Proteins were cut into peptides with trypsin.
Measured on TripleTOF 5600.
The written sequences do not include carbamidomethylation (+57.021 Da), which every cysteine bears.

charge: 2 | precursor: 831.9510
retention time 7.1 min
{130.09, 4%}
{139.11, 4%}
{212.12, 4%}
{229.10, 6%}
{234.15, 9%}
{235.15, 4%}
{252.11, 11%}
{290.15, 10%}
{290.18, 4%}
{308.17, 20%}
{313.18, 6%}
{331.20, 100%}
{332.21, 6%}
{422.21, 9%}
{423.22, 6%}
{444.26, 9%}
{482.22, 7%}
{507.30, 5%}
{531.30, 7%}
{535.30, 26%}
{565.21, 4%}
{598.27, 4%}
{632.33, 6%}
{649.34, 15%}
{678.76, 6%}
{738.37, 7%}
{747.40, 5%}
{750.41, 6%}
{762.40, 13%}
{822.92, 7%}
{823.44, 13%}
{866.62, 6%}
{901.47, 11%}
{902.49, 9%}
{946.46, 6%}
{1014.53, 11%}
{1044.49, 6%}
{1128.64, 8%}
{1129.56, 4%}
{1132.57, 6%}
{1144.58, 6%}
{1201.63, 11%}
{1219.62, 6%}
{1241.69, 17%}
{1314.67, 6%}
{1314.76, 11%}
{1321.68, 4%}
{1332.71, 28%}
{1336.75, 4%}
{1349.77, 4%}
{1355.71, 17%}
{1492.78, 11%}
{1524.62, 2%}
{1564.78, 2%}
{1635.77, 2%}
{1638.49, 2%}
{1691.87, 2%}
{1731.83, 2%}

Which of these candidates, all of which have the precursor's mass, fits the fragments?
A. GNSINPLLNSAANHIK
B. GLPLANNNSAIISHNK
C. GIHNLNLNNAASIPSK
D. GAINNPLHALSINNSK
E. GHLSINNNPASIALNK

C

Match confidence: 99%
Interpreted peaks: b3 (308.17) | y3-H2O (313.18) | y3 (331.20) | b4 (422.21) | a5 (507.30) | y5 (531.30) | b5 (535.30) | b6 (649.34) | prec-NH3++ (823.44) | y9 (901.47) | b11 (1132.57) | b12-H2O (1201.63) | b12 (1219.62) | y12 (1241.69) | b13-H2O (1314.67) | b13 (1332.71) | y13 (1355.71) | y14 (1492.78)